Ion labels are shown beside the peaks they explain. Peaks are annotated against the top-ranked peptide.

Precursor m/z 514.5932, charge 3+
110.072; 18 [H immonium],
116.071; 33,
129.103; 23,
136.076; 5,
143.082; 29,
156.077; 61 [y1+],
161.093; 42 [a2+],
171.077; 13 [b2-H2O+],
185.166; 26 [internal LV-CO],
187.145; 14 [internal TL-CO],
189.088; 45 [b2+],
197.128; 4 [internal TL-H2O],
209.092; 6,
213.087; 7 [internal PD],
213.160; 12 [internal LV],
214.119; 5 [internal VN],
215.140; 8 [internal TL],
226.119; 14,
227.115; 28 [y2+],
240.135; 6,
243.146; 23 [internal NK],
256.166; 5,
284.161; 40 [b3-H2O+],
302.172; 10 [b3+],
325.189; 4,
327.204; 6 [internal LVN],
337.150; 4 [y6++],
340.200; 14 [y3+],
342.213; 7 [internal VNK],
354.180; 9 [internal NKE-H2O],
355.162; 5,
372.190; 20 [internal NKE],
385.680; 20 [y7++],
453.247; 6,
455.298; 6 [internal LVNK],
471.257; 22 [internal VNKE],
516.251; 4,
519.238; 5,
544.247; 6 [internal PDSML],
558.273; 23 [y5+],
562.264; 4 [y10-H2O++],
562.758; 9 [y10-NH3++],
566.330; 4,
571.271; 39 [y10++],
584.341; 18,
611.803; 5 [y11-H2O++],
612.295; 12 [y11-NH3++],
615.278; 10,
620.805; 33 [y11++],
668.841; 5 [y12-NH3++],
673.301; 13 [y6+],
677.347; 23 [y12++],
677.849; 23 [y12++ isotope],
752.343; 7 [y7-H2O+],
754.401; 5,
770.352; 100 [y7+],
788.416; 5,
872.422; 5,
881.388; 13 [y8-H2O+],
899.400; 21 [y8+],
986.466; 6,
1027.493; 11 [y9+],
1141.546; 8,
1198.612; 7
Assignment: STLVNKEPDSMLAH, 99%
Modifications: none
Error: +1.4 ppm
Explained intensity: 79%
Protein match: BTB/POZ domain-containing protein KCTD9 (KCTD9, Q7L273)
Neutral mass: 1540.758 Da
Order taken from the database: S1-T2, S10-M11

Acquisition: Species of origin: Homo sapiens. The peptide ions were fragmented by HCD.